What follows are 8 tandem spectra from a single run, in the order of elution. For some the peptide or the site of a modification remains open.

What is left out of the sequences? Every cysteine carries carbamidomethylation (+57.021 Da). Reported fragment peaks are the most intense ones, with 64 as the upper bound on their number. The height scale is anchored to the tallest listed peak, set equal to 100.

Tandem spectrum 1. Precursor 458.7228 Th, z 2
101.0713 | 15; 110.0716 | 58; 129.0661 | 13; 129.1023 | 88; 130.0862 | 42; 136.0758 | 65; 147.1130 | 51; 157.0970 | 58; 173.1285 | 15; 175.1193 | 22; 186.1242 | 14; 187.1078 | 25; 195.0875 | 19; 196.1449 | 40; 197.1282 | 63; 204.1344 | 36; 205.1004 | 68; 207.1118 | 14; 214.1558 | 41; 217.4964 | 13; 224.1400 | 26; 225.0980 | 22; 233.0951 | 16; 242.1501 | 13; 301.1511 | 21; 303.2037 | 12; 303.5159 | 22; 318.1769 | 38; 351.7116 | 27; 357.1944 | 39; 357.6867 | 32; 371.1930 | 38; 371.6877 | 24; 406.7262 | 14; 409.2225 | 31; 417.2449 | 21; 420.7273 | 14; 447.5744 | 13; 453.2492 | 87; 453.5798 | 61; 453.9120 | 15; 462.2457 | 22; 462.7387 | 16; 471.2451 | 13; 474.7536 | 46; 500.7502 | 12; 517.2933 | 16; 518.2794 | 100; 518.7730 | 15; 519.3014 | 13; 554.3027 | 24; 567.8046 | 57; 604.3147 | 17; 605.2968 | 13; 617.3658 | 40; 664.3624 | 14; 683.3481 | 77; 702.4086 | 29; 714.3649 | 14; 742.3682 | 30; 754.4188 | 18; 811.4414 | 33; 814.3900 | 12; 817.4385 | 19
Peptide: TMEEHLR isolated at M+1
Reliability: fair
Peak identities:
175.1193: y(1) +R
554.3027: y(4) +EHL
683.3481: y(5) +E
814.3900: y(6) +M
233.0951: b(2) +TM
205.1004: a(2)
110.0716: imm(H)

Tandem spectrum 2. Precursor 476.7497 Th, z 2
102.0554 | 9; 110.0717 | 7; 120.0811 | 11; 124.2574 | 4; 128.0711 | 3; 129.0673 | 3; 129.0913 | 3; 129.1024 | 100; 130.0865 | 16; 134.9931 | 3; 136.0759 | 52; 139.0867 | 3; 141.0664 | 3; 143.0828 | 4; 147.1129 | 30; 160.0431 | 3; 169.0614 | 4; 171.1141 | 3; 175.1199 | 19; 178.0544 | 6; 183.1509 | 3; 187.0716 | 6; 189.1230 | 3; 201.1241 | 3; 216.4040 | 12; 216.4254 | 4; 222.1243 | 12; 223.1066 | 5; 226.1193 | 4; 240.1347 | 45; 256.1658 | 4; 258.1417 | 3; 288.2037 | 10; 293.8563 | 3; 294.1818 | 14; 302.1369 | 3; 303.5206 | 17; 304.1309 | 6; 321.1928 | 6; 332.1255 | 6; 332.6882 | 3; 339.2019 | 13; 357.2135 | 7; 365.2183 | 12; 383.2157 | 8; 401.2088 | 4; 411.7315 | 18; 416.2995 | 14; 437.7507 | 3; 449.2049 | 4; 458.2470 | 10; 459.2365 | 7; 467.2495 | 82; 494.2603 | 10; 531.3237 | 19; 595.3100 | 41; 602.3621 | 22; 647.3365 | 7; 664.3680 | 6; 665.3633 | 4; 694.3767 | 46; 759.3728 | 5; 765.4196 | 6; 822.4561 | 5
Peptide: EGYADKLR isolated at M+1
Reliability: firm
Modified residues: none
Elemental formula: C41H66N12O14
Intensity explained: 36%
Peak identities:
175.1199: y(1) +R
288.2037: y(2) +L
416.2995: y(3) +K
531.3237: y(4) +D
602.3621: y(5) +A
765.4196: y(6) +Y
383.2157: y(6)++
822.4561: y(7) +G
411.7315: y(7)++
187.0716: b(2) +EG
169.0614: b(2)-H2O
332.1255: b(3)-H2O
759.3728: b(7)-H2O
102.0554: a(1)
467.2495: precursor-H2O++
357.2135: int DKL
136.0759: imm(Y)

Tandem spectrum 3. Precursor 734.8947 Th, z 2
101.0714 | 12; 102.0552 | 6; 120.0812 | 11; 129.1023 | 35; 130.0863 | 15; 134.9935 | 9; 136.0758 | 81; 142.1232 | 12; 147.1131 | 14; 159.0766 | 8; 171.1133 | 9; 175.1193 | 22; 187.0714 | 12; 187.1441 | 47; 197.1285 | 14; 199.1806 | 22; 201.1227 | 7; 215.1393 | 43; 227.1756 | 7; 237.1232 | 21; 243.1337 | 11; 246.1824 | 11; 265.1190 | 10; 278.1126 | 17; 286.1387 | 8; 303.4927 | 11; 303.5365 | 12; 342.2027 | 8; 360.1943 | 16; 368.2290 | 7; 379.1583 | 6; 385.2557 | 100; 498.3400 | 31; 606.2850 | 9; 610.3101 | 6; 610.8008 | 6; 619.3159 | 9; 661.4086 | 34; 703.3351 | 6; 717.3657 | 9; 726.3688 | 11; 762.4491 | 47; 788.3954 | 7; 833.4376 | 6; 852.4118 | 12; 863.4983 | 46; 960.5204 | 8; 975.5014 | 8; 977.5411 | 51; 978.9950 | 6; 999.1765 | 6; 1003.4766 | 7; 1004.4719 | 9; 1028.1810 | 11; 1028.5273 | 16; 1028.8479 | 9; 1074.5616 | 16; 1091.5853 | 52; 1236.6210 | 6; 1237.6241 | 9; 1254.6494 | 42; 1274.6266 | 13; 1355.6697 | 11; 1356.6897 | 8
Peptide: ITYNNTTYLPIR
Reliability: firm
Modified residues: none
Elemental formula: C67H105N17O20
Intensity explained: 64%
Termini: one end was not made by the enzyme
Peak identities:
175.1193: y(1) +R
385.2557: y(3) +PI
498.3400: y(4) +L
661.4086: y(5) +Y
762.4491: y(6) +T
863.4983: y(7) +T
977.5411: y(8) +N
1091.5853: y(9) +N
1254.6494: y(10) +Y
215.1393: b(2) +IT
606.2850: b(5) +YNN
368.2290: y(3)-NH3
960.5204: y(8)-NH3
1074.5616: y(9)-NH3
1237.6241: y(10)-NH3
619.3159: y(10)-NH3++
197.1285: b(2)-H2O
360.1943: b(3)-H2O
187.1441: a(2)
237.1232: int TY-CO
265.1190: int TY
278.1126: int YN
379.1583: int TYN
136.0758: imm(Y)

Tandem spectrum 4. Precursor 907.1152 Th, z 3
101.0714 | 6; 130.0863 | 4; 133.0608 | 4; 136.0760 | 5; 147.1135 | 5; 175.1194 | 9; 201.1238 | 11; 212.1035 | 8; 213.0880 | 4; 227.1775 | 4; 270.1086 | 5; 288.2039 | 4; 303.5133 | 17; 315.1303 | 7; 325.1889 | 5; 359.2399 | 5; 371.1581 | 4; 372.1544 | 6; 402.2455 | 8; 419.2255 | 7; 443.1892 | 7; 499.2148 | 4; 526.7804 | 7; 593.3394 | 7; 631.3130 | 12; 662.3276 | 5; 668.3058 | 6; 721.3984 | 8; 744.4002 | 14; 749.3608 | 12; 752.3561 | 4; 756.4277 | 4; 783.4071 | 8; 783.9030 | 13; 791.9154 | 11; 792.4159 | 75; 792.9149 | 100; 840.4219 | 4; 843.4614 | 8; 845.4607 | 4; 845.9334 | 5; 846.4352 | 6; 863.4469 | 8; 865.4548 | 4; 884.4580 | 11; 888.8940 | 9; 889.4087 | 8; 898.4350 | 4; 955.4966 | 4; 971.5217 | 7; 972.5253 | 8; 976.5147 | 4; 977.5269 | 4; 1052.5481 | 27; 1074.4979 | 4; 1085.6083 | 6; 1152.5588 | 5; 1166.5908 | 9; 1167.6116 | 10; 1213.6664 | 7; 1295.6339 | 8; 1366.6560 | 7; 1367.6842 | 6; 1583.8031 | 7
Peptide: GAQDAATALNNPNLAENPAYQYAAIR isolated at M+2
Reliability: tentative
Could also be: GAQDAATALN[Deamidated]NPNLAENPAYQYAAIR isolated at M+1 [speculative]; GAQDAATALNN[Deamidated]PNLAENPAYQYAAIR isolated at M+1 [speculative]; GAQDAATALNNPN[Deamidated]LAENPAYQYAAIR isolated at M+1 [speculative]
Deamidation and a 13C precursor both add about 1 Da.
Peak identities (first sequence):
175.1194: y(1) +R
288.2039: y(2) +I
359.2399: y(3) +A
593.3394: y(5) +YA
721.3984: y(6) +Q
884.4580: y(7) +Y
955.4966: y(8) +A
1052.5481: y(9) +P
526.7804: y(9)++
1166.5908: y(10) +N
1295.6339: y(11) +E
1366.6560: y(12) +A
845.9334: y(15)++ +PNL
372.1544: b(4)
443.1892: b(5) +A
668.3058: b(8)-H2O
101.0714: a(2)
315.1303: int AQD
325.1889: int PNL
419.2255: int YAAI
136.0760: imm(Y)
846.4352: y(15)++ 13C

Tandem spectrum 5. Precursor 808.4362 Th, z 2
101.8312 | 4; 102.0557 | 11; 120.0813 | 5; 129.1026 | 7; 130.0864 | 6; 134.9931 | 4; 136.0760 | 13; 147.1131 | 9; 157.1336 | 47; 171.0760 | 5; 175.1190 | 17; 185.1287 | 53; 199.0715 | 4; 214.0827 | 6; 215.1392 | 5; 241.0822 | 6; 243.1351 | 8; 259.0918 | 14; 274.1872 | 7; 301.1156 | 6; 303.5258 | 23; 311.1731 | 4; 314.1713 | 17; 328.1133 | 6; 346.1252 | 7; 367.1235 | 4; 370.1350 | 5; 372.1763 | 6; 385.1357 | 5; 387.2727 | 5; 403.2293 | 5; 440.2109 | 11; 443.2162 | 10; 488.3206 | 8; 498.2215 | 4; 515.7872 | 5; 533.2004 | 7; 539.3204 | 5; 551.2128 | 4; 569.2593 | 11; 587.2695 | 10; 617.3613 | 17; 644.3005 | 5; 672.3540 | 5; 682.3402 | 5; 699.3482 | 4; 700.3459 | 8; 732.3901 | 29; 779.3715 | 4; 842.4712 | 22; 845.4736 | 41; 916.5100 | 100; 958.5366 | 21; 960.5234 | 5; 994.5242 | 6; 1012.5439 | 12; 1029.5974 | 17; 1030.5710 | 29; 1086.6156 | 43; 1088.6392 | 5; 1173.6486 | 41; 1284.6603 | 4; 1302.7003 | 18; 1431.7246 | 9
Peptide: ALEESGIALDE[Methyl]SLVR
Reliability: fair
Peak identities:
175.1190: y(1) +R
274.1872: y(2) +V
387.2727: y(3) +L
617.3613: y(5) +E[Methyl]S
732.3901: y(6) +D
845.4736: y(7) +L
916.5100: y(8) +A
1029.5974: y(9) +I
1086.6156: y(10) +G
1173.6486: y(11) +S
1302.7003: y(12) +E
1431.7246: y(13) +E
185.1287: b(2) +AL
314.1713: b(3) +E
443.2162: b(4) +E
587.2695: b(6) +SG
700.3459: b(7) +I
569.2593: b(6)-H2O
682.3402: b(7)-H2O
157.1336: a(2)
672.3540: a(7)
215.1392: int LE-CO
241.0822: int EE-H2O
243.1351: int LE
259.0918: int EE
328.1133: int EES-H2O
346.1252: int EES
372.1763: int LEE
102.0557: imm(E)

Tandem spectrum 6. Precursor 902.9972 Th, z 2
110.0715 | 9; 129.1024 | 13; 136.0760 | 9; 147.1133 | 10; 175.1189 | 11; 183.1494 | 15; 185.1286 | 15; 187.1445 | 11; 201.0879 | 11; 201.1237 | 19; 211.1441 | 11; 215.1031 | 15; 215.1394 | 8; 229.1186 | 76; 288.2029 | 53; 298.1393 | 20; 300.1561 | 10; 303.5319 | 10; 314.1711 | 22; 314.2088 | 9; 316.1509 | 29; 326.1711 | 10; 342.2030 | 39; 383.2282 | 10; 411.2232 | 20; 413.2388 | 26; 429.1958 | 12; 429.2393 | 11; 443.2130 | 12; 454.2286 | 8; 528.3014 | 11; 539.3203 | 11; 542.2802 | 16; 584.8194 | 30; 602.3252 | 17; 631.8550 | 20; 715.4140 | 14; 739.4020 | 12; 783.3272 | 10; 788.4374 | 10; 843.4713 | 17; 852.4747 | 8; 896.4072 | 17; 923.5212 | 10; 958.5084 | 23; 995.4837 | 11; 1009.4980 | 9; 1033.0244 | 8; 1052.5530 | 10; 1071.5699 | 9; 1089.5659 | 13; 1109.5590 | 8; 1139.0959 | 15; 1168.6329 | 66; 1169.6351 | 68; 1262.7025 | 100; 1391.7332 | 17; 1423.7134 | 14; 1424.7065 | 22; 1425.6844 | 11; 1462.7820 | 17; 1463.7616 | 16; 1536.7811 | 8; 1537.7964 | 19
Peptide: VEIAEPLEALAETYKK isolated at M+1
Reliability: firm
Modified residues: none
Elemental formula: C82H134N18O27
Intensity explained: 41%
Peak identities:
147.1133: y(1) +K
539.3203: y(4) +TYK
739.4020: y(6) +AE
923.5212: y(8) +AL
1262.7025: y(11) +PLE
631.8550: y(11)++
1391.7332: y(12) +E
1462.7820: y(13) +A
788.4374: y(14)++ +I
229.1186: b(2) +VE
342.2030: b(3) +I
413.2388: b(4) +A
542.2802: b(5) +E
129.1024: y(1)-H2O
201.1237: a(2)
314.2088: a(3)
298.1393: int AEP
314.1711: int EIA
411.2232: int IAEP
443.2130: int EIAE
136.0760: imm(Y)

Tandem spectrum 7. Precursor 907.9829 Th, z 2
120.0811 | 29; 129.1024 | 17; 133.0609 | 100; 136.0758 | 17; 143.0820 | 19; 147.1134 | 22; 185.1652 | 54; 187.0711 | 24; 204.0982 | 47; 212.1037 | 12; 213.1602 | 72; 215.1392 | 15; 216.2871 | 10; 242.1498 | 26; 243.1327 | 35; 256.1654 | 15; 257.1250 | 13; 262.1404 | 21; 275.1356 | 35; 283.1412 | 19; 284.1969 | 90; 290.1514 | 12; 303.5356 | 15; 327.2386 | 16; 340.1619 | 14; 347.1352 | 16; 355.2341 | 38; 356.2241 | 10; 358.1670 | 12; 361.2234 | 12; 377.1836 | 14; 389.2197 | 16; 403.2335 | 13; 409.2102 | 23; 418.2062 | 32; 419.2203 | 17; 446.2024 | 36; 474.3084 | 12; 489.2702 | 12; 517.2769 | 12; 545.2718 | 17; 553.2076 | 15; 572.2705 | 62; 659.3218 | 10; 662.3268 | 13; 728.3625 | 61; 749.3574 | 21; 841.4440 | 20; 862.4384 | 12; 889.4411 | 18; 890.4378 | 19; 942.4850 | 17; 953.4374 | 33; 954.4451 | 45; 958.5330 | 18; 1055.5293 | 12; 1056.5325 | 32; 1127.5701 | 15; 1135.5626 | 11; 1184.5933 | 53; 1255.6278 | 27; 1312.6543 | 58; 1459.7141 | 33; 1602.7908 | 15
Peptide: IVAAFGAGANTIGVYFDK isolated at M+1
Reliability: firm
Modified residues: none
Elemental formula: C85H128N20O24
Intensity explained: 53%
Peak identities:
147.1134: y(1) +K
262.1404: y(2) +D
409.2102: y(3) +F
572.2705: y(4) +Y
728.3625: y(6) +GV
841.4440: y(7) +I
942.4850: y(8) +T
1056.5325: y(9) +N
1127.5701: y(10) +A
1184.5933: y(11) +G
1255.6278: y(12) +A
1312.6543: y(13) +G
1459.7141: y(14) +F
213.1602: b(2) +IV
284.1969: b(3) +A
355.2341: b(4) +A
129.1024: y(1)-H2O
185.1652: a(2)
327.2386: a(4)
143.0820: int AA
215.1392: int TI
242.1498: int VAA
257.1250: int GAGA
290.1514: int AAF
389.2197: int VAAF
120.0811: imm(F)
136.0758: imm(Y)

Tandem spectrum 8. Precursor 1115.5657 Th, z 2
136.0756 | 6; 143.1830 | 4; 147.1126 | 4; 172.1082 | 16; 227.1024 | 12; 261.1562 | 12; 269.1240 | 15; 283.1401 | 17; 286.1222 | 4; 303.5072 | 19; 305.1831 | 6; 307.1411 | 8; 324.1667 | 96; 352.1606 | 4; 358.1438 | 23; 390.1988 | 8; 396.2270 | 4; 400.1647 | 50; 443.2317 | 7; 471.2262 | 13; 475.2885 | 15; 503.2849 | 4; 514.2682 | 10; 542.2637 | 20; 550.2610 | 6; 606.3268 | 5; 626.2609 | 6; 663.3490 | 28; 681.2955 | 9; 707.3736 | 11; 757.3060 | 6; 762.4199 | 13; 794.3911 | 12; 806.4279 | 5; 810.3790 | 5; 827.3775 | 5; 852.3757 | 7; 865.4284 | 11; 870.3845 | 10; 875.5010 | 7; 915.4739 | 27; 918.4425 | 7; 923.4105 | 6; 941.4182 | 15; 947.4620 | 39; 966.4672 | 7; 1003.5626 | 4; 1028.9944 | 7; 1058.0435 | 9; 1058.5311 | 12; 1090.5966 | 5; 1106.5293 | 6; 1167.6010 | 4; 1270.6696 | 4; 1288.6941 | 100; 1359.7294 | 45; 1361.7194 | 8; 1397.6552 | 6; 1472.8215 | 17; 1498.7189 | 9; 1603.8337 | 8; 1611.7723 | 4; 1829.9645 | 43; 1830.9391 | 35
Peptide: GGPGMPEMLAPTSQIVGMGLGTK isolated at M+1
Reliability: firm
Modified residues: none
Elemental formula: C95H161N25O30S3
Intensity explained: 56%
Peak identities:
147.1126: y(1) +K
305.1831: y(3) +GT
475.2885: y(5) +GL
606.3268: y(6) +M
663.3490: y(7) +G
762.4199: y(8) +V
875.5010: y(9) +I
1003.5626: y(10) +Q
1090.5966: y(11) +S
1288.6941: y(13) +PT
1359.7294: y(14) +A
1472.8215: y(15) +L
1603.8337: y(16) +M
1829.9645: y(18) +PE
915.4739: y(18)++
1058.0435: y(21)++ +PGM
269.1240: b(4)
400.1647: b(5) +M
626.2609: b(7) +PE
757.3060: b(8) +M
870.3845: b(9) +L
941.4182: b(10) +A
1270.6696: y(13)-H2O
852.3757: b(9)-H2O
923.4105: b(10)-H2O
1106.5293: precursor-NH3++
227.1024: int PE
286.1222: int PGM
358.1438: int MPE
471.2262: int PEML
542.2637: int PEMLA

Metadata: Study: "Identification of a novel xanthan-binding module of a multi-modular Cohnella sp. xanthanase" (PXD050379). Origin (species): Cohnella sp. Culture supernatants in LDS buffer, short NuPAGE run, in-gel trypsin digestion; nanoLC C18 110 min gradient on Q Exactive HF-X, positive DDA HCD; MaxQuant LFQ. Recorded for this sample: strain: 56 VKM B-36720; genome: JAZDQE000000000; material: culture supernatant (secretome); extract: in-gel tryptic digest. The proteins underwent trypsin digestion. Fragment ions were generated by HCD.